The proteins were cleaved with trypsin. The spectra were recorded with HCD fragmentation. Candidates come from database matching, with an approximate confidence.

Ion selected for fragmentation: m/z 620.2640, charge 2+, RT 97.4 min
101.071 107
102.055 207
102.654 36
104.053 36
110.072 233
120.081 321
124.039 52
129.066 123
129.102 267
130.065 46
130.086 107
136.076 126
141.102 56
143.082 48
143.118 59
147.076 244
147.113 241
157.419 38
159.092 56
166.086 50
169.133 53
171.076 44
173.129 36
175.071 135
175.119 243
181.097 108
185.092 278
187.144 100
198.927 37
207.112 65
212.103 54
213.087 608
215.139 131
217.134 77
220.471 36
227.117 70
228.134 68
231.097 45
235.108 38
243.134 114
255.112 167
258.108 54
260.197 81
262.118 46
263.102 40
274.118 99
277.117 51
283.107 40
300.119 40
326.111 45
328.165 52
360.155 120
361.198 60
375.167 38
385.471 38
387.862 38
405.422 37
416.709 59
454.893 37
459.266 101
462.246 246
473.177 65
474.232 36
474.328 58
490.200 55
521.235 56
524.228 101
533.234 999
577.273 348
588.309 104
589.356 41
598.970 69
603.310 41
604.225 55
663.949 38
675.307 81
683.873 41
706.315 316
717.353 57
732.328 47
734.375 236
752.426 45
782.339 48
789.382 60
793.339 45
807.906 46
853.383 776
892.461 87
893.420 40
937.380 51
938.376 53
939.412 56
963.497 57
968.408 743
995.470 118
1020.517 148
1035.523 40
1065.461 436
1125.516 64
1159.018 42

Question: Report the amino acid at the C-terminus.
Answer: Arginine (R)

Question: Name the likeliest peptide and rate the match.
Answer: {"SSPDFEDTWR": 0.90}

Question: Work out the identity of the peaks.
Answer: 102.055 imm. E | 120.081 imm. F | 147.076 a2 | 159.092 imm. W | 175.071 b2 | 175.119 y1 | 185.092 int SP | 213.087 int PD | 235.108 int DF-CO | 263.102 int DF | 277.117 int FE | 300.119 int SPD | 360.155 int PDF | 361.198 y2 | 462.246 y3 | 524.228 y8-H2O++ | 533.234 y8++ | 577.273 y4 | 604.225 int PDFED | 706.315 y5 | 853.383 y6 | 968.408 y7 | 1065.461 y8

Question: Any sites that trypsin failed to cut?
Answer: None.

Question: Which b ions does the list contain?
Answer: b2.

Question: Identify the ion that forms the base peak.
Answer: The signal at m/z 533.234 corresponds to y8++, namely the last 8 residues (PDFEDTWR), charge 2+.